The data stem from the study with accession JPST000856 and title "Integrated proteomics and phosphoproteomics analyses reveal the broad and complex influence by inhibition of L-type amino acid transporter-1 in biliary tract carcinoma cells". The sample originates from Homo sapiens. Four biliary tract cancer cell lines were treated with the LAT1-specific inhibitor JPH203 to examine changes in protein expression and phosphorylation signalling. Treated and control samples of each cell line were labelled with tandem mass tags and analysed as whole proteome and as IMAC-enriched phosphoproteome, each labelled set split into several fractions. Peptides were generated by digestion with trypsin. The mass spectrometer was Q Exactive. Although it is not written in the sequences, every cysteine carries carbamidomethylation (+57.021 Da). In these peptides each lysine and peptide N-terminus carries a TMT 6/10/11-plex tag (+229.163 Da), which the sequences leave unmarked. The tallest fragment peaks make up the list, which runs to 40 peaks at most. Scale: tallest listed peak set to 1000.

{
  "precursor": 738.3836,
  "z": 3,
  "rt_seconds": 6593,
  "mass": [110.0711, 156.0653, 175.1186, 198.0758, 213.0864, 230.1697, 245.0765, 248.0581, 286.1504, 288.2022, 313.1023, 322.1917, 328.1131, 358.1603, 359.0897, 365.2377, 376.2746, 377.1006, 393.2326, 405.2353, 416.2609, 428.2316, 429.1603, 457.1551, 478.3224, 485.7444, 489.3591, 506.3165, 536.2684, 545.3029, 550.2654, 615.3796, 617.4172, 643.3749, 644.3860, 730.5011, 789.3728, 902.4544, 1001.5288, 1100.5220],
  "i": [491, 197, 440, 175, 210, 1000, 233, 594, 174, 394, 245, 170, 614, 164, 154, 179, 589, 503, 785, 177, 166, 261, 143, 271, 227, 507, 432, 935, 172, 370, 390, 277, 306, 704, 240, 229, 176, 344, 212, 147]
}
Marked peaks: 175.1186: y1, 416.2609: y3, 545.3029: y4, 789.3728: y6, 902.4544: y7, 1001.5288: y8, 393.2326: b1, 506.3165: b2, 643.3749: b3, 322.1917: b3^2+, 428.2316: b5^2+, 485.7444: b6^2+, 550.2654: b7^2+, 286.1504: y2-NH3, 365.2377: a1, 478.3224: a2, 615.3796: a3, 213.0864: int. PD, 245.0765: int. DE, 328.1131: int. PDD, 358.1603: int. DEL, 457.1551: int. PDDE, 110.0711: immonium H, 230.1697: tag ion
What it could be:
1. YIHPDDELVLEDELQR | firm, 99%
Modified residues: only the fixed ones
Formula: C95[13C]4H154N23[15N]O33
Intensity explained: 66%
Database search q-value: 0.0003
Taxon: Homo sapiens
Order not fixed by the main ion series: P4-D5, E11-D12, L14-Q15